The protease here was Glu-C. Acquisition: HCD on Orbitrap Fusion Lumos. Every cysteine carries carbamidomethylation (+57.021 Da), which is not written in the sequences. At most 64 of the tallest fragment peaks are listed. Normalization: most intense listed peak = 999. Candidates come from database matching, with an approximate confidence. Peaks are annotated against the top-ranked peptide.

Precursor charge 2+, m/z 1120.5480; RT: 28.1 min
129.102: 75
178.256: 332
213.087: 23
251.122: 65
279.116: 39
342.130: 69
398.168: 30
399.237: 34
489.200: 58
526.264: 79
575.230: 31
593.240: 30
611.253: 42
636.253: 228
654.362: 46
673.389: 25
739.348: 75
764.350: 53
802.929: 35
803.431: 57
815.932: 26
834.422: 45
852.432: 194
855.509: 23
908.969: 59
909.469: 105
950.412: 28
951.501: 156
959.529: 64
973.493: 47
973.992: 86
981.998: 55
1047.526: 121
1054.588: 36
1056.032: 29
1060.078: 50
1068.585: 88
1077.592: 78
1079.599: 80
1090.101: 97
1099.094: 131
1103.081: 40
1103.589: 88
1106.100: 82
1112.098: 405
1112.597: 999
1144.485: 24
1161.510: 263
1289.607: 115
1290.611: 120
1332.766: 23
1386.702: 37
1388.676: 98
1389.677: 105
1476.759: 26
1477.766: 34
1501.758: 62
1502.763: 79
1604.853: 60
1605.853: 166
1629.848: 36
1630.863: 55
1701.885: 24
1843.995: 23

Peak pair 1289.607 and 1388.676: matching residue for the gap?
A gap of 99.069 fits valine (V), residue mass 99.068.

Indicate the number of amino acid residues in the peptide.
Number of residues: 20.

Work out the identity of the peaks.
ion	m/z
y5	636.253
y6	764.350
y8	950.412
y10	1161.510
y11	1289.607
y12	1388.676
y13	1501.758
y14	1629.848
b2	279.116
b6	611.253
b7	739.348
b8	852.432
b9	951.501
b10	1079.599
b14	1476.759
b15	1604.853
b15(2+)	802.929
b17(2+)	908.969
b18(2+)	973.493
y10-NH3	1144.485
b6-H2O	593.240
b8-H2O	834.422
a2	251.122
int. PDE	342.130
int. PNGE	398.168
int. PDEF	489.200
int. PNGEK	526.264
b15(2+) M+1	803.431
b17(2+) M+1	909.469
b18(2+) M+1	973.992
y11 M+1	1290.611
y12 M+1	1389.677
b14 M+1	1477.766
y13 M+1	1502.763
y14 M+1	1630.863

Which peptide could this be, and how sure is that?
{"MFSSSAKIVKPNGEKPDEFE": "firm"}